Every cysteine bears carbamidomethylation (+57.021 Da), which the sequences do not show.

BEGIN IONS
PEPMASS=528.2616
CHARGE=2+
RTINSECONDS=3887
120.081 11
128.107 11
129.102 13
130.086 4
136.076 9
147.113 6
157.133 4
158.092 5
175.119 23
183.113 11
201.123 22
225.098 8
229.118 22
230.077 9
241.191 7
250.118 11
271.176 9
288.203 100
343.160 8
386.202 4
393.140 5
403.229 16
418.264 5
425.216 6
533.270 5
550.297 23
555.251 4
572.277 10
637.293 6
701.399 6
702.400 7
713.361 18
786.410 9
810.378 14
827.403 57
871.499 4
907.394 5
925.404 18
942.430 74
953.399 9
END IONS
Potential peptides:
1) IDNYFDLR (99%)
Calculated monoisotopic mass: 1054.5084 Da
Mass error: +0.3 ppm
Bond coverage: 7 of 7
Order not shown by the fragments: none
Identified fragments: y1+ (175.119), y2+ (288.203), y3+ (403.229), y4+ (550.297), y5+ (713.361), y6+ (827.403), y7+ (942.430), b2+ (229.118), b3+ (343.160), y1-NH3+ (158.092), y2-NH3+ (271.176), y3-NH3+ (386.202), y4-NH3+ (533.270), y6-NH3+ (810.378), y7-NH3+ (925.404), a2+ (201.123), DN internal (230.077), DNY internal (393.140), F immonium (120.081), Y immonium (136.076)

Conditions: Sample species: Homo sapiens. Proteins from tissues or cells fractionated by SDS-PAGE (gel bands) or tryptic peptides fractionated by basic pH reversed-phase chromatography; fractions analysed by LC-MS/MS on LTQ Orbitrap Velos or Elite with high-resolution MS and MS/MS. Experimental condition: clinical group: histologically normal; time: adult; material: ovary; extract: SDS-PAGE gel protein fractionation; method: gel fractionation, LTQ Orbitrap Elite; fraction: 03. Protein cleavage by trypsin. Precursors were fragmented using HCD.